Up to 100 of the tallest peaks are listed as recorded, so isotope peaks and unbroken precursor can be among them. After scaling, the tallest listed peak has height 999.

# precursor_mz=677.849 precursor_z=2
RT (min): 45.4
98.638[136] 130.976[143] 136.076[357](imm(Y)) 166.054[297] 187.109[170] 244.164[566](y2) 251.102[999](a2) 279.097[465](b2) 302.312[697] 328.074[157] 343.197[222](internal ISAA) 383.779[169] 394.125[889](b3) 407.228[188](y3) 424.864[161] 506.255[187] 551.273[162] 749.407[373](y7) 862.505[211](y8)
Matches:
1. DYDVISAALYPK, firm
Modifications: none; Molecular formula: C63H95N13O20; Calculated monoisotopic mass: 1353.6816 Da; Intensity explained: 65%; Cleavages seen: 6 of 11; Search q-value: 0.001; Precursor neutral mass: 1353.683 Da

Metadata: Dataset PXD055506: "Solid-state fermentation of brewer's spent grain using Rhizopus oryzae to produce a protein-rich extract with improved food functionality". The study's record names Hordeum vulgare and Rhizopus arrhizus. Cleaved with trypsin. Instrument used: Q Exactive HF. Fragmentation used: HCD.